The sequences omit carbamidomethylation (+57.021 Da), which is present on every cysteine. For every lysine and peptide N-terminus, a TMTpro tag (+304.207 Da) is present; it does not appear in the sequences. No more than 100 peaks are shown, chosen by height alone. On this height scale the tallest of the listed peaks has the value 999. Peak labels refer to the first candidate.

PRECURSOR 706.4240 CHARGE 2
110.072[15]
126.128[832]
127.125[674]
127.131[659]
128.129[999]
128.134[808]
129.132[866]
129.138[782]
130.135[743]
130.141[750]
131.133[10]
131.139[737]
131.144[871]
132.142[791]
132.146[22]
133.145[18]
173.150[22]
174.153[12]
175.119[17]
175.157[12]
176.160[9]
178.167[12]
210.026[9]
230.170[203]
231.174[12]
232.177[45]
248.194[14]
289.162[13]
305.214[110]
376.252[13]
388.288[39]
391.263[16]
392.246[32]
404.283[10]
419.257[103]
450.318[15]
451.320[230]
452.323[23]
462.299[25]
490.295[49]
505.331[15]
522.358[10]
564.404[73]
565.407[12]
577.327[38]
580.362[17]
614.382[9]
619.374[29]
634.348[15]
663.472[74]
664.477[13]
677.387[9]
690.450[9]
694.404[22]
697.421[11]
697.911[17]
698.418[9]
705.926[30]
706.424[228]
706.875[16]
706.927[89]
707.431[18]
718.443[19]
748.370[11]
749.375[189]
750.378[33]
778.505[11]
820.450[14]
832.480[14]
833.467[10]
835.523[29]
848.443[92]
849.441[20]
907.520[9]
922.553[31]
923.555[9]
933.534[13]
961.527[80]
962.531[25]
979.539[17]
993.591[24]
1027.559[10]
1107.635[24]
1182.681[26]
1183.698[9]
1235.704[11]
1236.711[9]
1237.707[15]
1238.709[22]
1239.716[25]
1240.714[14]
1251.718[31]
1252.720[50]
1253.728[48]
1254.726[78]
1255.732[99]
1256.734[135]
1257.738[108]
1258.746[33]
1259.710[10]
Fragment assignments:
  128.129 reporter ion
  131.144 reporter ion
  129.132 reporter ion
  126.128 reporter ion
  128.134 reporter ion
  132.142 reporter ion
  129.138 reporter ion
  130.141 reporter ion
  130.135 reporter ion
  131.139 reporter ion
  127.125 reporter ion
  127.131 reporter ion
  451.320 y1
  706.424 precursor^2
  749.375 b5
  305.214 whole tag
  419.257 b1
  848.443 b6
  706.927 precursor^2 13C
  961.527 b7
  663.472 y3
  564.404 y2
  490.295 b2
  577.327 b3
  750.378 b5 13C
  922.553 y6
  835.523 y5
  462.299 a2
  962.531 b7 13C
  993.591 y7
  452.323 y1 13C
  132.146 reporter ion
  849.441 b6 13C
  133.145 reporter ion
  707.431 precursor^2 13C2
  697.911 precursor-NH3^2
  391.263 a1
  634.348 b4
  820.450 a6
  933.534 a7
  664.477 y3 13C
  565.407 y2 13C
  778.505 y4
  697.421 precursor-H2O^2
  131.133 reporter ion
  698.418 precursor-NH3^2 13C
  923.555 y6 13C
Possible peptides:
1. NASGDVLK (near certain)
Mods: only the fixed ones | Molecular formula: C49[13C]14H108N12[15N]4O19 | Calculated monoisotopic mass: 1410.8328 Da | Share of listed intensity explained: 88% | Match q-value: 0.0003 | Neutral mass: 1410.833 Da | Stretches of unproven order: none

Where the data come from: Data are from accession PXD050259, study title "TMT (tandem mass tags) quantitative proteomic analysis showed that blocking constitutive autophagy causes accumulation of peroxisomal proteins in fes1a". Sample origin: Arabidopsis thaliana. Proteins were digested with trypsin. The fragmentation method was HCD, and the measurements were made on Q Exactive HF.